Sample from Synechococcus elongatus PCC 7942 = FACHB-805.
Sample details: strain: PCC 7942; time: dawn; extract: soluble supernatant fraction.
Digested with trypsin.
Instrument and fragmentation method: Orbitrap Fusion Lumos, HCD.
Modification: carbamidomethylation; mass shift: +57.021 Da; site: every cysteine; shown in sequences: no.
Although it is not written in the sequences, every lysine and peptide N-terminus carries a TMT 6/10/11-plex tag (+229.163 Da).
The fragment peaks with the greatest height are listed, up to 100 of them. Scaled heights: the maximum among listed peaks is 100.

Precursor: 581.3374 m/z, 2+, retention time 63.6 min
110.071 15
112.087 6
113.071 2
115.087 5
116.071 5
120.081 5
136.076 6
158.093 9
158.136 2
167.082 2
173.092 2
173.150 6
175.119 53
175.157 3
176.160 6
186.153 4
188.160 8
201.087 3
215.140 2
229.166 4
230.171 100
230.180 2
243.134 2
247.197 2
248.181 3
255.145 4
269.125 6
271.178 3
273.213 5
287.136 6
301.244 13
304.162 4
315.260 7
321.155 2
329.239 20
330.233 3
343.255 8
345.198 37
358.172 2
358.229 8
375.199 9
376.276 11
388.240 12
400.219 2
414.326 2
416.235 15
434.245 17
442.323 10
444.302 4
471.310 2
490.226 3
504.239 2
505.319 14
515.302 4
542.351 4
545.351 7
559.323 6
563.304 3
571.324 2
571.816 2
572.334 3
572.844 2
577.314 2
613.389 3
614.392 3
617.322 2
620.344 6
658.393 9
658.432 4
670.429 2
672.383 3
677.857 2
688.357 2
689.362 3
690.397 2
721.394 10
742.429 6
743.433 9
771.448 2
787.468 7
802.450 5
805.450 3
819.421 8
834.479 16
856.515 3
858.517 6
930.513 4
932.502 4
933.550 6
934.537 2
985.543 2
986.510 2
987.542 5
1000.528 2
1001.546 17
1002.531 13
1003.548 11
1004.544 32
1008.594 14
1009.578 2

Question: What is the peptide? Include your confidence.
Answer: LTTIEAER
Estimated confidence: 99%

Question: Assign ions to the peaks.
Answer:
  112.087 imm R-17
  158.093 y1-17
  175.119 y1
  230.171 cleaved tag
  287.136 y2-17
  304.162 y2
  315.260 a1
  343.255 b1
  358.172 y3-17
  375.199 y3
  444.302 b2
  504.239 y4
  545.351 b3
  572.334 p-18^2+
  572.844 p-18^2+ isotope
  617.322 y5
  658.432 b4
  819.421 y7
  858.517 b6
Probable second peptide in the scan: QIAAELER [z=2] - b2 471.310, b3 542.351, b4 613.389, y6 688.357, b5 742.429